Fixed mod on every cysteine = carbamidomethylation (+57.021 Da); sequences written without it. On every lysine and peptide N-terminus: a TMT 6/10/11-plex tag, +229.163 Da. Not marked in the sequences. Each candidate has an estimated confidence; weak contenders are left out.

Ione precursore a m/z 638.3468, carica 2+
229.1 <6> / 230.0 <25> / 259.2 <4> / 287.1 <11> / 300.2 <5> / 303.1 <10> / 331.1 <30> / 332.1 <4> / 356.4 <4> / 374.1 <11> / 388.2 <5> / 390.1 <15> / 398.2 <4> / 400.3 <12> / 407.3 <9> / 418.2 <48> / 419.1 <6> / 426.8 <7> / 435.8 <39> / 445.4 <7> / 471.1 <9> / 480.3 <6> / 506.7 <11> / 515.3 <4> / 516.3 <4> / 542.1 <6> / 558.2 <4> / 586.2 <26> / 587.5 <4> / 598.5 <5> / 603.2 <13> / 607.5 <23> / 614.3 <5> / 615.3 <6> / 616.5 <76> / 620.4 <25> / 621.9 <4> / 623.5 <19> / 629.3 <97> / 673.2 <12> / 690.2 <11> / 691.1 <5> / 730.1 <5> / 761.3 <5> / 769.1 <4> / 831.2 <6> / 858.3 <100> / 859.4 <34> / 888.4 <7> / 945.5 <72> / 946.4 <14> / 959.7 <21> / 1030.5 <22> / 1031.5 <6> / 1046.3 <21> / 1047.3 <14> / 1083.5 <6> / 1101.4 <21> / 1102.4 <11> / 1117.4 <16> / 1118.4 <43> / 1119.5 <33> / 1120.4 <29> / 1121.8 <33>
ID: TSPASGTGAAAR, probability 0.99
Elemental formula: C49[13C]4H91N16[15N]O19; Precursor error: +0.7 ppm; Explained intensity: 52%; Bond coverage: 9 of 11; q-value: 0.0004; Precursor neutral mass: 1274.679 Da; Residues whose order the peaks leave open: G6-T7
Identified fragments: 229.1 is y2-NH3, 303.1 is a1, 331.1 is b1, 388.2 is y4, 390.1 is a2, 400.3 is b2-H2O, 418.2 is b2, 419.1 is b2 isotope, 515.3 is b3, 558.2 is a4, 586.2 is b4, 603.2 is y7, 629.3 is prec-H2O²⁺, 673.2 is b5, 690.2 is y8, 691.1 is y8 isotope, 761.3 is y9, 831.2 is b7, 858.3 is y10, 859.4 is y10 isotope, 888.4 is b8, 945.5 is y11, 946.4 is y11 isotope, 1030.5 is b10, 1031.5 is b10 isotope, 1083.5 is b11-H2O, 1101.4 is b11, 1102.4 is b11 isotope

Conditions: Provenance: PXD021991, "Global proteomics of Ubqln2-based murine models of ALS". Species listed for the study: Homo sapiens and Mus musculus. Recorded for this sample: material: hippocampus; tmt channels: Ubqln2 knockout and wild type littermates mixed; method: TMT10-plex SPS-MS3, Orbitrap Fusion; fraction: 9. The protease used was trypsin. Dissociation method: CID. MS2 resolution: low (0.5 m/z tolerance).